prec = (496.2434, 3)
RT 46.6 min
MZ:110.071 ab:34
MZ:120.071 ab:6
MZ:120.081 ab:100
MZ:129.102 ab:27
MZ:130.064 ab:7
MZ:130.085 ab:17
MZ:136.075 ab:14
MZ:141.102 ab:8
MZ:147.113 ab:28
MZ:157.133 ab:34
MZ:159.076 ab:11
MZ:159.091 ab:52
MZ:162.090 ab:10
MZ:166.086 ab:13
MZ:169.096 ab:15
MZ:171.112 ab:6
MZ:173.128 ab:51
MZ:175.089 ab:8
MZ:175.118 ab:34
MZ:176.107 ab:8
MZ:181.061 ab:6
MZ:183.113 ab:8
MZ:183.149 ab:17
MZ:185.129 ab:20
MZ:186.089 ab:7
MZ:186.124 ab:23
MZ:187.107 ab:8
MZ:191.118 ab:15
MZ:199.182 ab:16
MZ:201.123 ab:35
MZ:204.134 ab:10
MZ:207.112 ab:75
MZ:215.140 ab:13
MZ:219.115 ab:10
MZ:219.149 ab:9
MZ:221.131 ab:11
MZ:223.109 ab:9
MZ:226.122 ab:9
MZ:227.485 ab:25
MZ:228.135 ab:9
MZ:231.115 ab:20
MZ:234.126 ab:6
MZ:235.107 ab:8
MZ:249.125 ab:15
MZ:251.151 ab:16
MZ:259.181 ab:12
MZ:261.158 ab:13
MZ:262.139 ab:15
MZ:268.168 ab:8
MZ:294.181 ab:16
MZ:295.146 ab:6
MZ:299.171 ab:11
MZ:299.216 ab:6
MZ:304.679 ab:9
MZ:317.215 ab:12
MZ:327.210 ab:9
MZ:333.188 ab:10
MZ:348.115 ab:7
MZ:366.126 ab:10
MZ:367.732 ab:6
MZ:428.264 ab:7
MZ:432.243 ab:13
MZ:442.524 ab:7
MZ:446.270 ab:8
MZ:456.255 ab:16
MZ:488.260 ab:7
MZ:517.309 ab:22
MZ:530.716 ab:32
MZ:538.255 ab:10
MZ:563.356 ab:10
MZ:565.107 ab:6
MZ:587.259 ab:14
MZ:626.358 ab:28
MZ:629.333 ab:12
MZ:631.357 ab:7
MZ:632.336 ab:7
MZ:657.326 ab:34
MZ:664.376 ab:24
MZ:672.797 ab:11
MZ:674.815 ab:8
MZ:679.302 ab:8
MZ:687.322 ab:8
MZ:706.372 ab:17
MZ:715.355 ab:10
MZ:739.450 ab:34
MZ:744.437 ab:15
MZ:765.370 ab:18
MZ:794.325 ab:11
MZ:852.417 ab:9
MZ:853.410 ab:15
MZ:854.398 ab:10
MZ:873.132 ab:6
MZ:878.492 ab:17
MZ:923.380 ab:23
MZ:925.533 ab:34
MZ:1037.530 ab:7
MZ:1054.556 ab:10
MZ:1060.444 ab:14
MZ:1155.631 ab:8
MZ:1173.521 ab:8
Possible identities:
1) ISILHEDWC(cam)WK, 0.99
PTMs: carbamidomethylation on C9
Formula: C69H99N17O18S
Theoretical neutral mass: 1485.7075 Da
Intensity explained: 24%
Neutral mass: 1485.708 Da
Order not shown by the fragments: W8-C9
Peak annotations: immonium H (110.071), y(1)-18 (129.102), y(1)-17 (130.085), y(1) (147.113), immonium W (159.091), a(2) (173.128), b(2)-18 (183.113), b(2) (201.123), y(2) (333.188), y(7)(2+) (530.716), y(8)(2+) (587.259), y(4) (679.302), y(10)(2+) (687.322), y(5) (794.325), y(6) (923.380), y(7) (1060.444), y(8) (1173.521)

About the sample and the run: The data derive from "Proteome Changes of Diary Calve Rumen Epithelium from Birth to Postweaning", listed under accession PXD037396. The sample derives from Bos taurus. Recorded for this sample: strain: Holstein; material: rumen epithelium. The digestion used trypsin. Mass spectrometer Q Exactive HF, fragmentation HCD.